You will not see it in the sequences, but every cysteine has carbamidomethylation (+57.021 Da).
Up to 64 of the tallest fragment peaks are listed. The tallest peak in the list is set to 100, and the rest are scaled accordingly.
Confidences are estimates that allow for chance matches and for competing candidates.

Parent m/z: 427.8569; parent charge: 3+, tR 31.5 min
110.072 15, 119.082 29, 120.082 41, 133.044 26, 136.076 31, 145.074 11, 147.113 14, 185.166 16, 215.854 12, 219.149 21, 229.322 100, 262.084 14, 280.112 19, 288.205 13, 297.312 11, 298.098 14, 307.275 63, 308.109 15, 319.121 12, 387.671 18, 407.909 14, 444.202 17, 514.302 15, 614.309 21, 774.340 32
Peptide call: TCFVCGLCHK
Probability correct: 0.99
Next best: n/a
Molecular formula: C53H84N16O15S3
Precursor mass error: +1.9 ppm
Intensity explained: 33%
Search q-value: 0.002
Assignments:
m/z 110.072: imm(H)
m/z 120.082: imm(F)
m/z 133.044: imm(C(cam))
m/z 147.113: y1
m/z 262.084: b2
m/z 387.671: y6^2+
m/z 444.202: y3
m/z 614.309: y5
m/z 774.340: y6

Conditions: The origin of the sample is Ixodes ricinus. The study asks whether mouse blood proteins taken up by Ixodes ricinus larvae persist through moulting into nymphs and during later starvation, which is relevant to alpha-Gal sensitisation by ticks. Larvae were fed on mice and moulted into nymphs, and pooled nymphs were analysed at 0, 10 and 20 weeks of starvation. Unfed larvae served as the negative control. Conditions of this sample: material: whole tick protein extract (pooled ticks). Digestion protease: trypsin. Fragment spectra were generated by HCD and measured on Q Exactive HF.